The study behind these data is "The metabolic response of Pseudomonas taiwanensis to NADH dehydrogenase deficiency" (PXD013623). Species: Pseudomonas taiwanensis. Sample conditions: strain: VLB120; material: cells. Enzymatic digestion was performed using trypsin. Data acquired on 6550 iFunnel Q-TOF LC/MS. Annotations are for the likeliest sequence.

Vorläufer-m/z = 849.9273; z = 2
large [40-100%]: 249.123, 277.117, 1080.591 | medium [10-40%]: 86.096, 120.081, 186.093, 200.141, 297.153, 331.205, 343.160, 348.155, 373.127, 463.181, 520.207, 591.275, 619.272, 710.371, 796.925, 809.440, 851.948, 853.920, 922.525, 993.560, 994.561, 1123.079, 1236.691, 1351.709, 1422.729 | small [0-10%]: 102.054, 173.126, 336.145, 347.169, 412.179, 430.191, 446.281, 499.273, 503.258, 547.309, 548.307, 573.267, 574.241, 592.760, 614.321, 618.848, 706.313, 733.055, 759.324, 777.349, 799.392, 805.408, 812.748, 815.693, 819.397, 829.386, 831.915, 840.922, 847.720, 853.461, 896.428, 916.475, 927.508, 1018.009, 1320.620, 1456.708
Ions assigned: y(5) = 547.309; y(6) = 710.371; y(7) = 809.440; y(8) = 922.525; y(9) = 993.560; y(10) = 1080.591; y(12) = 1236.691; y(12)^2+ = 618.848; y(13) = 1351.709; y(14) = 1422.729; b(2) = 277.117; b(3) = 348.155; b(4) = 463.181; b(5) = 520.207; b(6) = 619.272; b(7) = 706.313; b(8) = 777.349; y(2)-H2O = 200.141; b(8)-H2O = 759.324; a(2) = 249.123; a(6) = 591.275; prec-H2O^2+ = 840.922; internal ADGV = 343.160; immonium L/I = 86.096; immonium E = 102.054; immonium F = 120.081; y(9) iso1 = 994.561
Match: FEADGVSAIVYTDIAK (confidence 99%)
Calculated monoisotopic mass: 1697.8512 Da | Error: -6.6 ppm | Protein match: 1-(5-phosphoribosyl)-5-[(5-phosphoribosylamino)methylideneamino] imidazole-4-carboxamide isomerase (hisA, A0ABR6V9Y5) | Protein positions: 156-171 | Protein's organism: Pseudomonas taiwanensis | Residues the ladder does not order: F1-E2, T12-K16